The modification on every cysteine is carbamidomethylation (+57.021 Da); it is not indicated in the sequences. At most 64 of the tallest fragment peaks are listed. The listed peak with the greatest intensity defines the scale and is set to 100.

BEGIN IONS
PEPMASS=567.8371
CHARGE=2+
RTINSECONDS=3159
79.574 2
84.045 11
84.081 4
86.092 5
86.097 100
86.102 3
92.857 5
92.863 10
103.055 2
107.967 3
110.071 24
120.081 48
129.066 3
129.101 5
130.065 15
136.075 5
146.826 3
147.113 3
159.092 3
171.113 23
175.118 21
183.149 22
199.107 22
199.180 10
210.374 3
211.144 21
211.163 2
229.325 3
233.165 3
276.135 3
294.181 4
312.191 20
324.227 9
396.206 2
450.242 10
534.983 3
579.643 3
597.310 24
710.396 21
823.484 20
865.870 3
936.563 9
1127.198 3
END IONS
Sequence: TPLLLFGAFR 99%
Modified residues: none; Monoisotopic mass: 1133.6597 Da; Intensity explained: 73%; Cleavages seen: 6 of 9; Order not shown by the fragments: T1-P2, G7-F9
Identified fragments: 86.097 is Imm-L/I, 120.081 is Imm-F, 129.066 is internal GA, 171.113 is a2, 175.118 is y1, 183.149 is internal PL-CO, 199.107 is b2, 211.144 is internal PL, 276.135 is internal FGA, 294.181 is b3-H2O, 312.191 is b3, 324.227 is internal PLL, 450.242 is y4, 597.310 is y5, 710.396 is y6, 823.484 is y7, 936.563 is y8

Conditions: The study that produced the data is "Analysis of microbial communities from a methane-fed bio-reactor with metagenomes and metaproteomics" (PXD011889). Conditions of this sample: organism: bioreactor microbial community (Methylocystis, Pseudoxanthomonas, Meiothermus); treatment: methane with selenate as electron acceptor. The enzyme used for digestion was trypsin. Data were collected with HCD fragmentation on Q Exactive Plus.